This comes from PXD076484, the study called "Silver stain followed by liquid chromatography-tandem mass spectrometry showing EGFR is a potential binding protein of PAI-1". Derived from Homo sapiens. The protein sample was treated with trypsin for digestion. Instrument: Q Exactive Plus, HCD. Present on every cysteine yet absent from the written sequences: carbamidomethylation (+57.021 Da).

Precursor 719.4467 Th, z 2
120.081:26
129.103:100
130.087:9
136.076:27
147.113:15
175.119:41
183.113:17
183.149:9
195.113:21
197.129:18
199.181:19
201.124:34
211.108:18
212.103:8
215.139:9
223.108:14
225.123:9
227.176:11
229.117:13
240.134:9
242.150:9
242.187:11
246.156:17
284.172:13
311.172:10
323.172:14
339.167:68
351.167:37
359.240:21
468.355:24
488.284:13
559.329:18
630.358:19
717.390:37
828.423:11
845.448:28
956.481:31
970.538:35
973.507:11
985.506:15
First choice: ILKLPSFELLHK
Reliability: 90%
PTMs: none
Molecular formula: C70H116N16O16
Precursor error: +2.3 ppm
Matched intensity: 29%
Bond coverage: 4 of 11
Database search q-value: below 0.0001
From protein: DNA damage-binding protein 1 (DDB1, Q16531)
Residues: 568-579
Organism: Homo sapiens
Neutral mass: 1436.879 Da
Order taken from the database: K3-L4, P5-L10
Fragment annotation:
120.081:26 imm F
129.103:100 y(1)-H2O+
130.087:9 y(1)-NH3+
136.076:27 unassigned
147.113:15 y(1)+
175.119:41 unassigned
183.113:17 unassigned
183.149:9 unassigned
195.113:21 unassigned
197.129:18 unassigned
199.181:19 a(2)+
201.124:34 unassigned
211.108:18 unassigned
212.103:8 unassigned
215.139:9 unassigned
223.108:14 unassigned
225.123:9 unassigned
227.176:11 b(2)+
229.117:13 unassigned
240.134:9 unassigned
242.150:9 unassigned
242.187:11 unassigned
246.156:17 unassigned
284.172:13 y(2)+
311.172:10 unassigned
323.172:14 unassigned
339.167:68 unassigned
351.167:37 unassigned
359.240:21 unassigned
468.355:24 b(4)+
488.284:13 unassigned
559.329:18 unassigned
630.358:19 unassigned
717.390:37 unassigned
828.423:11 unassigned
845.448:28 unassigned
956.481:31 unassigned
970.538:35 y(8)+
973.507:11 unassigned
985.506:15 unassigned